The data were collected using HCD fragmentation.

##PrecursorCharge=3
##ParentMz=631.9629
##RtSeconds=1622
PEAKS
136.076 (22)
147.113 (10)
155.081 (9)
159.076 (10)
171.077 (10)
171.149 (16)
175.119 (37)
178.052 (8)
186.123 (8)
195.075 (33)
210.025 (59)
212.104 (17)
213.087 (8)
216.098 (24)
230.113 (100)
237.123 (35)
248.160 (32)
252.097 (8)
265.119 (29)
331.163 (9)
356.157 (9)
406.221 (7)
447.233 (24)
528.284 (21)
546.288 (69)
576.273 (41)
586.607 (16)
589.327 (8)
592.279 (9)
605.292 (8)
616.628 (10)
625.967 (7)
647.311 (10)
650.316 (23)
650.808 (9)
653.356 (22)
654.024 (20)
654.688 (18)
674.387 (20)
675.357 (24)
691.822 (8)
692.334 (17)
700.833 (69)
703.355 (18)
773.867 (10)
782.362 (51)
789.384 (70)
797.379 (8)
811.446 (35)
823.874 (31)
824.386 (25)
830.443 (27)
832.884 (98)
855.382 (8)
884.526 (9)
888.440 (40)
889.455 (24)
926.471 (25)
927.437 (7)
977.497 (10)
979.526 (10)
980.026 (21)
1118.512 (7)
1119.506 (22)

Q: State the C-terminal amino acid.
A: Lysine, K.

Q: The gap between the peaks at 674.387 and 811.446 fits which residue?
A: Measured gap 137.059 versus residue mass 137.059: a match to histidine (H).

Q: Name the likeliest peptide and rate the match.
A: TQTYTC[Carbamidomethyl]NVN[Deamidated]HKPSNTK
P(correct): 0.95

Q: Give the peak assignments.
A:
| m/z | ion |
|---|---|
| 136.08 | immonium Y |
| 147.11 | y_1 |
| 212.10 | b_2-H2O |
| 213.09 | b_2-NH3 |
| 216.10 | int(NT) |
| 230.11 | b_2 |
| 237.12 | int(TY-CO) |
| 248.16 | y_2 |
| 265.12 | int(TY) |
| 331.16 | b_3 |
| 406.22 | y_7 2+ |
| 528.28 | y_5-H2O |
| 546.29 | y_5 |
| 625.97 | precursor-H2O 3+ |
| 650.32 | y_11 2+ |
| 674.39 | y_6 |
| 691.82 | y_12-H2O 2+ |
| 700.83 | y_12 2+ |
| 782.36 | y_13 2+ |
| 811.45 | y_7 |
| 823.87 | b_14 2+ |
| 824.39 | y_14-NH3 2+ |
| 832.88 | y_14 2+ |
| 926.47 | y_8 |

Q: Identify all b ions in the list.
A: b2, b3 and b14.

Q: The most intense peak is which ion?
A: The signal at m/z 230.113 is annotated b_2: the first 2 residues (TQ), charge 1+.

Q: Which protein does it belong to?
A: Immunoglobulin heavy constant gamma 3 (IGHG3, P01860), residues 78 to 93.

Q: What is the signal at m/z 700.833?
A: That's y_12 2+ at m/z 700.833, in other words the last 12 residues (TCNVNHKPSNTK), charge 2+.